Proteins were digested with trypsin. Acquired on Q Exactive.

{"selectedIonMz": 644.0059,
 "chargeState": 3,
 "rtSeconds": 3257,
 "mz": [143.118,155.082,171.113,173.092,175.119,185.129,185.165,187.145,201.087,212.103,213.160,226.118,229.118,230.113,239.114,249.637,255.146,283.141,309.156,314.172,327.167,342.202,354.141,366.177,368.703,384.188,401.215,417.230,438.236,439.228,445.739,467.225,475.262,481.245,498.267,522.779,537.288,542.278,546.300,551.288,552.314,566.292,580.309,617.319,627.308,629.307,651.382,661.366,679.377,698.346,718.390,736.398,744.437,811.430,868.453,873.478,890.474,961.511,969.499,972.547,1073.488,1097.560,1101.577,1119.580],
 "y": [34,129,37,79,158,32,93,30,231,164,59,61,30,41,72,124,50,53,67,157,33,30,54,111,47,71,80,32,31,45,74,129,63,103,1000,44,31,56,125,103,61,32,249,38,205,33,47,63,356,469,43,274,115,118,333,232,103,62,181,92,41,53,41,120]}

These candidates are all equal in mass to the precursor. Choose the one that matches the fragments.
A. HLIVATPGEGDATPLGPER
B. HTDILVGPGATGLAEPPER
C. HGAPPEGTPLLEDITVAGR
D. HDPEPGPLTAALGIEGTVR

HTDILVGPGATGLAEPPER, candidate B. b and y ions with a match: 2 for A, 22 for B, 2 for C and 1 for D.

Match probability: 0.99
Peak identities: 143.118 -> int(GL-CO), 155.082 -> int(GP), 171.113 -> int(GL), 173.092 -> int(AT), 175.119 -> y1, 185.129 -> int(LA), 185.165 -> int(LV-CO), 212.103 -> int(GPG), 213.160 -> int(LV), 226.118 -> int(PGA), 229.118 -> int(DI), 230.113 -> int(GAT), 239.114 -> b2, 249.637 -> y4(2+), 283.141 -> int(GPGA), 327.167 -> int(PGAT), 342.202 -> int(DIL), 354.141 -> b3, 368.703 -> b7(2+), 384.188 -> y3-NH3, 401.215 -> y3, 417.230 -> b8(2+), 439.228 -> a4, 445.739 -> b9(2+), 467.225 -> b4, 481.245 -> y4-NH3, 498.267 -> y4, 522.779 -> b11-H2O(2+), 551.288 -> b12-H2O(2+), 552.314 -> a5, 580.309 -> b5, 617.319 -> y13-H2O(2+), 627.308 -> y5, 651.382 -> a6, 661.366 -> b6-H2O, 679.377 -> b6, 698.346 -> y6, 718.390 -> b7-H2O, 736.398 -> b7, 811.430 -> y7, 868.453 -> y8, 890.474 -> b9, 961.511 -> b10, 969.499 -> y9, 1097.560 -> y11, 1101.577 -> b12-H2O, 1119.580 -> b12
Probably mixed in: AELVEVVAAQTR (2+), giving 201.087 -> b2, 314.172 -> b3, 475.262 -> y4, 546.300 -> y5, 744.437 -> y7, 873.478 -> y8, 972.547 -> y9